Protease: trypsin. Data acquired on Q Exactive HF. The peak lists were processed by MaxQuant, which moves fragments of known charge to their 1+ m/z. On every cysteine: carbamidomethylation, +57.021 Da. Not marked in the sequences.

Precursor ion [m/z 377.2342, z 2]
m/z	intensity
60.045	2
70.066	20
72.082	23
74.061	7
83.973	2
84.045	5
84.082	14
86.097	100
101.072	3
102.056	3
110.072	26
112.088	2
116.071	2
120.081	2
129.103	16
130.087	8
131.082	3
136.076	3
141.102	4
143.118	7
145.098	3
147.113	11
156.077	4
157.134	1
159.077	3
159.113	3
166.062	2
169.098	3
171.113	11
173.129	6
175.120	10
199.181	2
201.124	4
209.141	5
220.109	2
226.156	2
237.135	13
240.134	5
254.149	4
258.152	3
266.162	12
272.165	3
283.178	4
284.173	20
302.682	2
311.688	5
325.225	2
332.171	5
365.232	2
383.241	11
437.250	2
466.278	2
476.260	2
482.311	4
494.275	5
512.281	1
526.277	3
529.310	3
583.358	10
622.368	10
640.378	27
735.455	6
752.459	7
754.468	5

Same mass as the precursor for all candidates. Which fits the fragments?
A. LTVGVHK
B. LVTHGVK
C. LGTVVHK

C
The counts of b and y ions that match are 4 for A, 2 for B and 8 for C.

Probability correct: 99%
Peak annotations: 147.113 = y1, 284.173 = y2, 383.241 = y3, 482.311 = y4, 583.358 = y5, 640.378 = y6, 171.113 = b2, 272.165 = b3, 129.103 = y1-H2O, 130.087 = y1-NH3, 266.162 = y2-H2O, 365.232 = y3-H2O, 283.178 = y5-H2O^2, 622.368 = y6-H2O, 311.688 = y6-H2O^2, 254.149 = b3-H2O, 143.118 = a2, 131.082 = int. GT-CO, 159.077 = int. GT, 173.129 = int. TV-CO, 201.124 = int. TV, 209.141 = int. VH-CO, 237.135 = int. VH, 437.250 = int. TVVH, 72.082 = imm(V), 74.061 = imm(T), 84.082 = imm(K-NH3), 86.097 = imm(L/I), 110.072 = imm(H)